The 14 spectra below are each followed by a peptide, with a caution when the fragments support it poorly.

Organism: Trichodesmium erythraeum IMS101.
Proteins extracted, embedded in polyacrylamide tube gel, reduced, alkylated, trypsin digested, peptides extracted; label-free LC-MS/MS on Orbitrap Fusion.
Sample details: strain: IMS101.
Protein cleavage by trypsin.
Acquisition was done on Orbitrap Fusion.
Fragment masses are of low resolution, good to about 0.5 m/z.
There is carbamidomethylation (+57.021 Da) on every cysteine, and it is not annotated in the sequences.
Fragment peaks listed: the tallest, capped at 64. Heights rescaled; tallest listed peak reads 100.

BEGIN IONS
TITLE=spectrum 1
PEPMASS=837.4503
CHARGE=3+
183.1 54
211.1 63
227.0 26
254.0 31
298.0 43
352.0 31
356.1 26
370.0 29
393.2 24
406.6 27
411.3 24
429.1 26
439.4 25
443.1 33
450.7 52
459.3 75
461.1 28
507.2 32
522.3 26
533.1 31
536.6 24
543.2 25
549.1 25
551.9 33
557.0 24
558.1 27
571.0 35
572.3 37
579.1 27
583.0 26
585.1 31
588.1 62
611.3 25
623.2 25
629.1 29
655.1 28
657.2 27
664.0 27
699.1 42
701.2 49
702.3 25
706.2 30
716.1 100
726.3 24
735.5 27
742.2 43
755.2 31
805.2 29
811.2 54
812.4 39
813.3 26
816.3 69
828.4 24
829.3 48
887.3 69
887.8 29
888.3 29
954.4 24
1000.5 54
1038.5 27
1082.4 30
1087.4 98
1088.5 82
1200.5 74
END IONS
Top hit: QDQDTQIALSPLISLADEIAQIK
Conf.: 0.99
Theoretical neutral mass: 2509.3275 Da; Mass error: +0.6 ppm; Backbone bonds with an ion: 13 of 22; From protein: phosphoglucomutase (alpha-D-glucose-1,6-bisphosphate-dependent) (Tery_1084, Q116X2); Location: 510-532
Explained peaks: 459.3: y4, 572.3: y5, 701.2: y6, 816.3: y7, 887.3: y8, 1000.5: y9, 1087.4: y10, 1200.5: y11, 657.2: y12++, 706.2: y13++, 588.1: b5, 716.1: b6, 829.3: b7, 370.0: y3-H2O, 227.0: b2-NH3, 571.0: b5-NH3, 699.1: b6-NH3, 811.2: b7-H2O, 1082.4: b10-H2O, 702.3: y6 isotope, 1088.5: y10 isotope

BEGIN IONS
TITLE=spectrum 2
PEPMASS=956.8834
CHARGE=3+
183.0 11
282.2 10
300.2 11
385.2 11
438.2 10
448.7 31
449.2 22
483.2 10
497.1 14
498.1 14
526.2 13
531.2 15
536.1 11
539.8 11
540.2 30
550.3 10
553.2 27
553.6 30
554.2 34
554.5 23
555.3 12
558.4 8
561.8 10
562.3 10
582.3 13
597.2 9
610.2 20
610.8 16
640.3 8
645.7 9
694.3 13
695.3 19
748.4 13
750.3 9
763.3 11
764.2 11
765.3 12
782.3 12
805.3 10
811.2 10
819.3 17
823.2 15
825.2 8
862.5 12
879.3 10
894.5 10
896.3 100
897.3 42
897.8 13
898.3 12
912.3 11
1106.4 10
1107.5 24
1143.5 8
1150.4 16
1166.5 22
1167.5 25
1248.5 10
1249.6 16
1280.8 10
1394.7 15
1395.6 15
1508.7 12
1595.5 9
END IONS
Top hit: FPAPLAGQNPILAAIDIGTNSLHLVVVK
Conf.: 0.90
Theoretical neutral mass: 2867.6273 Da; Mass error: +0.4 ppm; Backbone bonds with an ion: 11 of 27; From protein: Ppx/GppA phosphatase (Tery_0231, Q119V5); Location: 10-37
Explained peaks: 694.3: y6, 894.5: y8, 1166.5: y11, 640.3: y12++, 1394.7: y13, 825.2: y16++, 526.2: b5, 597.2: b6, 782.3: b8, 896.3: b9, 448.7: b9++, 1106.4: b11, 554.2: b11++, 540.2: y5-NH3, 765.3: b8-NH3, 879.3: b9-NH3, 897.3: b9 isotope, 1395.6: y13 isotope

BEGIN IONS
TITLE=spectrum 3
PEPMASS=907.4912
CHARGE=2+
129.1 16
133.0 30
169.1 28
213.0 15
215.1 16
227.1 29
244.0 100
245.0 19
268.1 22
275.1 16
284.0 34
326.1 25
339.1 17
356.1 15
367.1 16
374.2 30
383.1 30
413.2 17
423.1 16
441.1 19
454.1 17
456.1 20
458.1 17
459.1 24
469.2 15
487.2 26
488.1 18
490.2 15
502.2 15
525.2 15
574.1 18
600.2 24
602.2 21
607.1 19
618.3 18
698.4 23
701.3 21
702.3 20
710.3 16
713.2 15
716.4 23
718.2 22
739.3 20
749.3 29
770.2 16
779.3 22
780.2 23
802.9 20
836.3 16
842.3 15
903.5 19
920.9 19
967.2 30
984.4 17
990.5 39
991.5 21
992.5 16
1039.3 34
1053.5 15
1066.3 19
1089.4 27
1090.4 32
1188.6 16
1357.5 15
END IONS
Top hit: DQVDPAVVSAMTLLVQK
Conf.: 0.99
Theoretical neutral mass: 1812.9655 Da; Mass error: +1.3 ppm; Backbone bonds with an ion: 11 of 16; From protein: Photosystem I assembly BtpA (Tery_4795, Q10VH8); Location: 67-83
Explained peaks: 275.1: y2, 374.2: y3, 487.2: y4, 600.2: y5, 701.3: y6, 903.5: y8, 990.5: y9, 1089.4: y10, 1188.6: y11, 244.0: b2, 458.1: b4, 356.1: y3-H2O, 469.2: y4-H2O, 227.1: b2-NH3, 326.1: b3-NH3, 441.1: b4-NH3, 991.5: y9 isotope

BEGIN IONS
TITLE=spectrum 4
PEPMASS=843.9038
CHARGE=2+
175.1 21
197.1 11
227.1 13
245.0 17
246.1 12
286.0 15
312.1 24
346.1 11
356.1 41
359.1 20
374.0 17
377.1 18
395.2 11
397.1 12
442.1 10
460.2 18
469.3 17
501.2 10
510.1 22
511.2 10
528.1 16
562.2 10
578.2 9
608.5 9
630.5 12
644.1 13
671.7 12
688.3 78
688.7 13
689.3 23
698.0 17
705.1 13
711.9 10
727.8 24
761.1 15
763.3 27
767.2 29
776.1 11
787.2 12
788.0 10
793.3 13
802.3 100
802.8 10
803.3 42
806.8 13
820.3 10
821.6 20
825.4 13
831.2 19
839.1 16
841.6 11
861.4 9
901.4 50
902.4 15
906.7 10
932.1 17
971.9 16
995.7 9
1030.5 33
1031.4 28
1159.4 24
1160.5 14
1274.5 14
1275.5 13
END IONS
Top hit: [Gln->pyro-Glu]-QISTDEEVNPMTLAR
Conf.: 0.99
Theoretical neutral mass: 1685.7931 Da; Mass error: -0.0 ppm; Backbone bonds with an ion: 11 of 14; From protein: ORF2 (Tery_4141, Q9KJL5); Location: 56-70
Explained peaks: 175.1: y1, 246.1: y2, 359.1: y3, 460.2: y4, 688.3: y6, 802.3: y7, 901.4: y8, 1030.5: y9, 1159.4: y10, 1274.5: y11, 312.1: b3, 528.1: b5, 395.2: b4-H2O, 510.1: b5-H2O, 197.1: a2, 902.4: y8 isotope, 1160.5: y10 isotope, 1275.5: y11 isotope

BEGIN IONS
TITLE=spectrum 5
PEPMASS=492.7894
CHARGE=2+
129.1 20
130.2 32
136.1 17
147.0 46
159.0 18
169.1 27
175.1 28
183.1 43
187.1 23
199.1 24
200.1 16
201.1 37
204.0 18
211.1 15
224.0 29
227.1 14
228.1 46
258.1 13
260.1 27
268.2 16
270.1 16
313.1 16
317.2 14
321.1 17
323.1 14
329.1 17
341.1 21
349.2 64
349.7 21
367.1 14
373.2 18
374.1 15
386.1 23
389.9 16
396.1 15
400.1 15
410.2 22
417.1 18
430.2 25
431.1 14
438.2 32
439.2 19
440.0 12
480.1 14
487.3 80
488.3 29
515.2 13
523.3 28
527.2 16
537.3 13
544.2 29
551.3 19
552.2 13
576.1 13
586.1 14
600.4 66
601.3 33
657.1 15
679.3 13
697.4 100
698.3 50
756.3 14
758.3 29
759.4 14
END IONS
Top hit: EGTPLGGLLK
Conf.: 0.99
Theoretical neutral mass: 983.5651 Da; Mass error: -0.9 ppm; Backbone bonds with an ion: 8 of 9; From protein: Biotin synthase (bioB, Q10YQ3); Location: 277-286
Explained peaks: 147.0: y1, 260.1: y2, 373.2: y3, 430.2: y4, 487.3: y5, 600.4: y6, 697.4: y7, 349.2: y7++, 187.1: b2, 169.1: b2-H2O, 270.1: b3-H2O, 367.1: b4-H2O, 159.0: a2, 488.3: y5 isotope, 601.3: y6 isotope, 698.3: y7 isotope

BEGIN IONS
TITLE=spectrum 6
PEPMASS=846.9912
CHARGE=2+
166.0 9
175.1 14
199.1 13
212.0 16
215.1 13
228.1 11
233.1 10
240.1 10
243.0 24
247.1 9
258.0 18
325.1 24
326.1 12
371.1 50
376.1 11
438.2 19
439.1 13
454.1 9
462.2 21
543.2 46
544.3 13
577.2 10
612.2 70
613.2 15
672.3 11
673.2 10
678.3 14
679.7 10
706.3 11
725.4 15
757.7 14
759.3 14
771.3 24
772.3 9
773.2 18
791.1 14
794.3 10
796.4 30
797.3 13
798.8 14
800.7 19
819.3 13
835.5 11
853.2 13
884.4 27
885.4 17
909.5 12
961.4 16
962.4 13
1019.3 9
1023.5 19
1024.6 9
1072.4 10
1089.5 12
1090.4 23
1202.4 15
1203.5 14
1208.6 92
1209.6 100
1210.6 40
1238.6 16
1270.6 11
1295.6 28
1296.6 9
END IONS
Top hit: VGLGAGSQNLAIPNILR
Conf.: 0.65
Alternatives: IEQLPNILVEPALSR picked at isotope +1 (confidence 0.25)
Explained peaks under the best match: 175.1: y1, 612.2: y5, 725.4: y6, 796.4: y7, 909.5: y8, 1023.5: y9, 1238.6: y11, 1295.6: y12, 613.2: y5 isotope, 797.3: y7 isotope, 1024.6: y9 isotope, 1296.6: y12 isotope

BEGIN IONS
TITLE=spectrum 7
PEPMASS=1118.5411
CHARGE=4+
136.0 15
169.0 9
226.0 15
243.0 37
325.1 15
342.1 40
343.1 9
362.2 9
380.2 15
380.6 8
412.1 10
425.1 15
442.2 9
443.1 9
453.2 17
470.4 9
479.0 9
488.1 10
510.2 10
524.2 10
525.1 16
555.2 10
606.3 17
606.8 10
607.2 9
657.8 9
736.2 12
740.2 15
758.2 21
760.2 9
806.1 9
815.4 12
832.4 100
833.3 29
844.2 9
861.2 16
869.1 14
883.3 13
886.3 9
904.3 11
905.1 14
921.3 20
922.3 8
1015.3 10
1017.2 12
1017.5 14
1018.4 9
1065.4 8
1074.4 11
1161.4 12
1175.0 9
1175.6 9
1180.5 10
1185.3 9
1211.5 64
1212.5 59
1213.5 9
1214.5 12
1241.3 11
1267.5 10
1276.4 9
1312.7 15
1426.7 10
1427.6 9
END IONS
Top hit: NQVTEGEYPVQQATYNDANGEYSLM[Oxidation]LLNTPPGKPPIYNTK
Conf.: 0.90
Theoretical neutral mass: 4470.1326 Da; Mass error: +0.6 ppm; Backbone bonds with an ion: 13 of 39; From protein: Lipoprotein (Tery_0260, Q119T0); Location: 43-82
Explained peaks: 362.2: y3, 525.1: y4, 832.4: y7, 1017.5: y9, 1211.5: y11, 606.3: y11++, 1312.7: y12, 1426.7: y13, 1175.6: y21++, 1267.5: y23++, 243.0: b2, 342.1: b3, 758.2: b7, 921.3: b8, 815.4: y7-NH3, 226.0: b2-NH3, 325.1: b3-NH3, 425.1: b4-H2O, 555.2: b5-NH3, 740.2: b7-H2O, 904.3: b8-NH3, 136.0: Y immonium, 833.3: y7 isotope, 922.3: b8 isotope, 1212.5: y11 isotope

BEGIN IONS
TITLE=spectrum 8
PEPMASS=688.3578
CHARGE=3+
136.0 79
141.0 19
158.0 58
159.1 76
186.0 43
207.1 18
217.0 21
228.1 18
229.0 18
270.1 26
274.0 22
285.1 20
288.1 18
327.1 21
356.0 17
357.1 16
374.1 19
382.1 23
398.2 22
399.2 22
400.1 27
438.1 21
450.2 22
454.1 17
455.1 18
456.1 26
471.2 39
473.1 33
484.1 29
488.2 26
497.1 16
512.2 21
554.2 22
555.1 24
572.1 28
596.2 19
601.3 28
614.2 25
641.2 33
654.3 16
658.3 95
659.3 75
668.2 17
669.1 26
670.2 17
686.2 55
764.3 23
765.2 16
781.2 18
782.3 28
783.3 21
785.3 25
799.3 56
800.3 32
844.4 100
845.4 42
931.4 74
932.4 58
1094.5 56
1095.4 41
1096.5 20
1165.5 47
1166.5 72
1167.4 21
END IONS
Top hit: NASEAVNLVAYSWGLNNLK
Conf.: 0.99
Theoretical neutral mass: 2062.0484 Da; Mass error: +1.6 ppm; Backbone bonds with an ion: 13 of 18; From protein: cysteine desulfurase (Tery_4358, Q10WM4); Location: 98-116
Explained peaks: 374.1: y3, 488.2: y4, 601.3: y5, 658.3: y6, 844.4: y7, 931.4: y8, 1094.5: y9, 1165.5: y10, 186.0: b2, 473.1: b5, 572.1: b6, 686.2: b7, 799.3: b8, 450.2: b9++, 471.2: y4-NH3, 455.1: b5-H2O, 456.1: b5-NH3, 554.2: b6-H2O, 555.1: b6-NH3, 668.2: b7-H2O, 781.2: b8-H2O, 782.3: b8-NH3, 158.0: a2, 136.0: Y immonium, 159.1: W immonium, 800.3: b8 isotope, 1095.4: y9 isotope

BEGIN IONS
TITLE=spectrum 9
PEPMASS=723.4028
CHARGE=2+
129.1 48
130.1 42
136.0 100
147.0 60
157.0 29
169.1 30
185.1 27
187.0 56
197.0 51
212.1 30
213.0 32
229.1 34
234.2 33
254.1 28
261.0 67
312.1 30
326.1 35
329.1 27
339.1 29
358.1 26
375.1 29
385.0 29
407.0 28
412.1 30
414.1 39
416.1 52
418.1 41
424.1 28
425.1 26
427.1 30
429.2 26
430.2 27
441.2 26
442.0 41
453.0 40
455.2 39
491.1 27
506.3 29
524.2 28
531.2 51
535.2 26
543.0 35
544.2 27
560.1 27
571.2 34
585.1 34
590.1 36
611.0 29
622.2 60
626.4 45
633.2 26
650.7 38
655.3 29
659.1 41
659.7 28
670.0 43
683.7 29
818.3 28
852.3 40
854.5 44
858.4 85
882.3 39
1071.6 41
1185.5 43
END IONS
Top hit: YPNNVTIIIEAAK
Conf.: 0.99
Theoretical neutral mass: 1444.7926 Da; Mass error: -1.1 ppm; Backbone bonds with an ion: 6 of 12; From protein: Thioredoxin domain (Tery_2864, Q110N7); Location: 142-154
Explained peaks: 147.0: y1, 418.1: y4, 531.2: y5, 858.4: y8, 1071.6: y10, 1185.5: y11, 261.0: b2, 375.1: b3, 358.1: b3-NH3, 560.1: a5

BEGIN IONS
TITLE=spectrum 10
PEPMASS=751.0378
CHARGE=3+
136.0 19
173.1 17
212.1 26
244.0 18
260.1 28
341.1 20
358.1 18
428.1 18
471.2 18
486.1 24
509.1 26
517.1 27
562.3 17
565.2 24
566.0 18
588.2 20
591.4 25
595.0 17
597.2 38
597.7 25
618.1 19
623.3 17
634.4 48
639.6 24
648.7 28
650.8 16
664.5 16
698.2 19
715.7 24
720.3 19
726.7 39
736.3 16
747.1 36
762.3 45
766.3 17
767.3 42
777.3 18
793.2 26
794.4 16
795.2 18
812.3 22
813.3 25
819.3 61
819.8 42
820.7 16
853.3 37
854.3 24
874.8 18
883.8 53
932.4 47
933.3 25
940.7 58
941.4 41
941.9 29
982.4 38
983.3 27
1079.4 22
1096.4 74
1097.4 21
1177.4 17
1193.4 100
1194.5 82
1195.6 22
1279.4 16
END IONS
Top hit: EEKPNTIFVPNESNSGSVFR
Conf.: 0.90
Theoretical neutral mass: 2250.0917 Da; Mass error: -0.0 ppm; Backbone bonds with an ion: 8 of 19; From protein: Glycosyl transferase, family 2 (Tery_3238, Q10ZH1); Location: 475-494
Explained peaks: 565.2: y5, 766.3: y7, 853.3: y8, 982.4: y9, 1096.4: y10, 1193.4: y11, 597.2: y11++, 720.3: y13++, 777.3: y14++, 812.3: b7, 795.2: b7-NH3, 941.4: b8-H2O, 854.3: y8 isotope, 983.3: y9 isotope, 1097.4: y10 isotope, 1194.5: y11 isotope

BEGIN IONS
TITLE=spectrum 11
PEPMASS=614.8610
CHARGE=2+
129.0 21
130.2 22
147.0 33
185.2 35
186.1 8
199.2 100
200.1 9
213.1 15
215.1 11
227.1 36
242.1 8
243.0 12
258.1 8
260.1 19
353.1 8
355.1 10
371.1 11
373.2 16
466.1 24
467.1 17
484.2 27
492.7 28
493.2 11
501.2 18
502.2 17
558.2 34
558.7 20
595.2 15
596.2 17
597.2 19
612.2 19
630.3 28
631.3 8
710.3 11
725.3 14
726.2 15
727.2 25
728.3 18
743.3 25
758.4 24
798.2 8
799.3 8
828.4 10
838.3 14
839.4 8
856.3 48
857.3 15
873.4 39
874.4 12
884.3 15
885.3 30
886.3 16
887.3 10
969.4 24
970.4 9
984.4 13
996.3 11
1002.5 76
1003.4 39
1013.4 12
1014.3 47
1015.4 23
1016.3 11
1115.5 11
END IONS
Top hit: LLEDKEQLIK
Conf.: 0.99
Theoretical neutral mass: 1227.7075 Da; Mass error: -0.0 ppm; Backbone bonds with an ion: 9 of 9; From protein: 6-phosphogluconolactonase (pgl, Q118T7); Location: 7-16
Explained peaks: 147.0: y1, 260.1: y2, 373.2: y3, 501.2: y4, 630.3: y5, 758.4: y6, 873.4: y7, 1002.5: y8, 1115.5: y9, 558.2: y9++, 227.1: b2, 856.3: b7, 969.4: b8, 129.0: y1-H2O, 242.1: y2-H2O, 243.0: y2-NH3, 355.1: y3-H2O, 484.2: y4-NH3, 612.2: y5-H2O, 984.4: y8-H2O, 710.3: b6-H2O, 838.3: b7-H2O, 199.2: a2, 828.4: a7, 631.3: y5 isotope, 857.3: b7 isotope, 874.4: y7 isotope, 970.4: b8 isotope, 1003.4: y8 isotope

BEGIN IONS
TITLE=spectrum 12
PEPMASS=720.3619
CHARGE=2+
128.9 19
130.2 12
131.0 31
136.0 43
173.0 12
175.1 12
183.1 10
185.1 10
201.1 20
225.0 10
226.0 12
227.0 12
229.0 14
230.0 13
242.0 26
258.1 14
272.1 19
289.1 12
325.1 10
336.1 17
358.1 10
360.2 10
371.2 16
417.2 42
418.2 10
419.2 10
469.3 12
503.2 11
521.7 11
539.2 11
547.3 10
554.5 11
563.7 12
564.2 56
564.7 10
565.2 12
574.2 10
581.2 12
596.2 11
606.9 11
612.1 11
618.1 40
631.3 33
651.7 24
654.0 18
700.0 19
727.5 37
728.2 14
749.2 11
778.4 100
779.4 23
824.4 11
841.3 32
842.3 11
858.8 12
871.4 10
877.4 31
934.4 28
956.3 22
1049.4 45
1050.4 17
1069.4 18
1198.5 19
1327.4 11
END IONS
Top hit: LQELDNYFGNVK
Conf.: 0.99
Theoretical neutral mass: 1438.7092 Da; Mass error: +0.0 ppm; Backbone bonds with an ion: 8 of 11; From protein: Tetratricopeptide TPR_2 (Tery_0607, Q118M3); Location: 554-565
Explained peaks: 360.2: y3, 417.2: y4, 564.2: y5, 727.5: y6, 841.3: y7, 956.3: y8, 1069.4: y9, 1198.5: y10, 242.0: b2, 371.2: b3, 225.0: b2-NH3, 581.2: b5-H2O, 136.0: Y immonium, 418.2: y4 isotope, 842.3: y7 isotope

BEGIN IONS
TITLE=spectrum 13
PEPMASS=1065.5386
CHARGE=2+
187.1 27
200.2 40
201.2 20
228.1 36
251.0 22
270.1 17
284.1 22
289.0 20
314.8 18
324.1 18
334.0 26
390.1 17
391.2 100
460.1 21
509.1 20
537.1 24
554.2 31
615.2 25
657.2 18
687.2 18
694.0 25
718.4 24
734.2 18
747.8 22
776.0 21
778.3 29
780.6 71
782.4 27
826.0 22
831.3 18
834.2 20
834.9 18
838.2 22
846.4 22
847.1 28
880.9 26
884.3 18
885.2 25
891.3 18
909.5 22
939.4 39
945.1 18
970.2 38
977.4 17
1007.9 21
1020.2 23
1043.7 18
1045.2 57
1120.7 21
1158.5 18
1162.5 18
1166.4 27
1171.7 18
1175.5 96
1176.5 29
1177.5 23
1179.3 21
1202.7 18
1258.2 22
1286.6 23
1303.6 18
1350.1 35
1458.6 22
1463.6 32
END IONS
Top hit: NLYYICQPSEVLIFAGSR
Conf.: 0.90
Theoretical neutral mass: 2129.0616 Da; Mass error: +0.5 ppm; Backbone bonds with an ion: 7 of 17; From protein: Band 7 protein (Tery_0313, Q119N5); Location: 24-41
Explained peaks: 390.1: y4, 1175.5: y11, 1303.6: y12, 1463.6: y13, 228.1: b2, 391.2: b3, 554.2: b4, 1158.5: y11-NH3, 1286.6: y12-NH3, 200.2: a2, 537.1: b4-NH3 or y5, 1176.5: y11 isotope

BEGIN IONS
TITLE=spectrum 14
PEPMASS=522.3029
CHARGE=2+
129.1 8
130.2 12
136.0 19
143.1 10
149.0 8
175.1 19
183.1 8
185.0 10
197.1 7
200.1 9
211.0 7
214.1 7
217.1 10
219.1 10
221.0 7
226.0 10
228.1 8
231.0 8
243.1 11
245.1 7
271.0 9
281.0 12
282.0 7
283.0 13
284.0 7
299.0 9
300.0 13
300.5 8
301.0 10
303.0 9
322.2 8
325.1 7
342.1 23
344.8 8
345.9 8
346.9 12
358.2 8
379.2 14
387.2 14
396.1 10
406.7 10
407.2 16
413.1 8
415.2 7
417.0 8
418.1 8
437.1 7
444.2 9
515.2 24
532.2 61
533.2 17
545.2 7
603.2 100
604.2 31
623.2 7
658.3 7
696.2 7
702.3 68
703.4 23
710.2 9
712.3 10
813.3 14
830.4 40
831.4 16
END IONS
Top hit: VNQVAPFLR
Conf.: 0.99
Theoretical neutral mass: 1042.5924 Da; Mass error: -1.1 ppm; Backbone bonds with an ion: 5 of 8; From protein: UPF0182 protein Tery_4385 (Tery_4385, Q10WK0); Location: 541-549
Explained peaks: 175.1: y1, 532.2: y4, 603.2: y5, 702.3: y6, 830.4: y7, 214.1: b2, 342.1: b3, 813.3: y7-NH3, 197.1: b2-NH3, 325.1: b3-NH3, 413.1: a4, 533.2: y4 isotope, 604.2: y5 isotope, 703.4: y6 isotope, 831.4: y7 isotope